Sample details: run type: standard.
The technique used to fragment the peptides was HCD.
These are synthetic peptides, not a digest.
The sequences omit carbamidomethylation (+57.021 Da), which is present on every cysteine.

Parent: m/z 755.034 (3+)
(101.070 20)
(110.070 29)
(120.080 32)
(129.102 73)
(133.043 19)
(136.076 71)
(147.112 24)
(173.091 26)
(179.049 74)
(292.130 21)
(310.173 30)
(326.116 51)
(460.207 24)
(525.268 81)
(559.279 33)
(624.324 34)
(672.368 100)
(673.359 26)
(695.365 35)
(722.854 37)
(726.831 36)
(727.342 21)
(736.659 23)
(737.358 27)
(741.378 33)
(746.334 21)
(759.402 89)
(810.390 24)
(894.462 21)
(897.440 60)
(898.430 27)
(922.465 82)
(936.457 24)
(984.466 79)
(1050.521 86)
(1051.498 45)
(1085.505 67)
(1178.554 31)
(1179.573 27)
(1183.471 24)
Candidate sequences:
1. DSTRVLSYQQTSSDAVSQYK: 99%
Modified residues: none | Monoisotopic mass: 2262.0764 Da | Matched intensity: 68% | Bond coverage: 15 of 19 | Measured neutral mass: 2262.080 Da | Residues whose order the peaks leave open: D1-R4, S17-Q18
Peak annotations: 101.070 -> imm Q; 129.102 -> y_1-H2O; 136.076 -> imm Y; 147.112 -> y_1; 292.130 -> internal-YQ; 310.173 -> y_2; 460.207 -> b_4; 525.268 -> y_4; 559.279 -> b_5; 624.324 -> y_5; 672.368 -> b_6; 695.365 -> y_6; 727.342 -> b_13 2+; 741.378 -> b_7-H2O; 759.402 -> b_7; 810.390 -> y_7; 894.462 -> a_8; 897.440 -> y_8; 922.465 -> b_8; 984.466 -> y_9; 1050.521 -> b_9; 1085.505 -> y_10; 1178.554 -> b_10